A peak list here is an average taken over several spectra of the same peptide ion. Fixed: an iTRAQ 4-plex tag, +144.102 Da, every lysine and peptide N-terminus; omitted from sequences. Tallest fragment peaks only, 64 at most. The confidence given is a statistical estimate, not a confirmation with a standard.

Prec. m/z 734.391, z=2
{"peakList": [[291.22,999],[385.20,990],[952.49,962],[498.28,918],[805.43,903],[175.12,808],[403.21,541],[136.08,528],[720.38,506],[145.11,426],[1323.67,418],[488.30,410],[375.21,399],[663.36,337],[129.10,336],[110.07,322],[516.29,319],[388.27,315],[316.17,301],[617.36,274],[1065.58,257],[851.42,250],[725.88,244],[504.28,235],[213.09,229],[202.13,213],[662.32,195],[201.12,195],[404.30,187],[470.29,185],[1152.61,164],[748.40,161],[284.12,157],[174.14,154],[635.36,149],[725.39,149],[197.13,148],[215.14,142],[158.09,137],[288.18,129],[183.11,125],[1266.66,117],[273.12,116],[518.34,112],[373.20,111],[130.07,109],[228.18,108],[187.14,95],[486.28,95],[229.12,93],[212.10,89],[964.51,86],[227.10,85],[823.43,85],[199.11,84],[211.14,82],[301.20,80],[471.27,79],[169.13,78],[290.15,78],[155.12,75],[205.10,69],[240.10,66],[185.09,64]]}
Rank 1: GNSLFGMLTLDR
Posterior probability: 0.99
Other candidates: nothing close
Calculated monoisotopic mass: 1466.7673 Da
Bond coverage: 10 of 11
Order not shown by the fragments: T9-L10
What each peak is: tag ion at 145.11, y1-NH3+ at 158.09, a1+ at 174.14, y1+ at 175.12, int SL-H2O at 183.11, int LT-CO at 187.14, int LT-H2O at 197.13, int SL at 201.12, b1+ at 202.13, int FG at 205.10, int LT at 215.14, int LD at 229.12, y2-NH3+ at 273.12, a2+ at 288.18, y2+ at 290.15, b2+ at 316.17, a3+ at 375.21, b3-H2O+ at 385.20, b3+ at 403.21, a4+ at 488.30, b4-H2O+ at 498.28, y4+ at 504.28, b4+ at 516.29, y5+ at 617.36, a5+ at 635.36, b5+ at 663.36, b6+ at 720.38, precursor-H2O++ at 725.39, precursor-NH3++ at 725.88, y6+ at 748.40, y7+ at 805.43, a7+ at 823.43, b7+ at 851.42, y8+ at 952.49, b8+ at 964.51, y10+ at 1152.61, y11+ at 1266.66

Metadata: Sampled organism(s): Plasmodium falciparum. Fragmentation technique: HCD.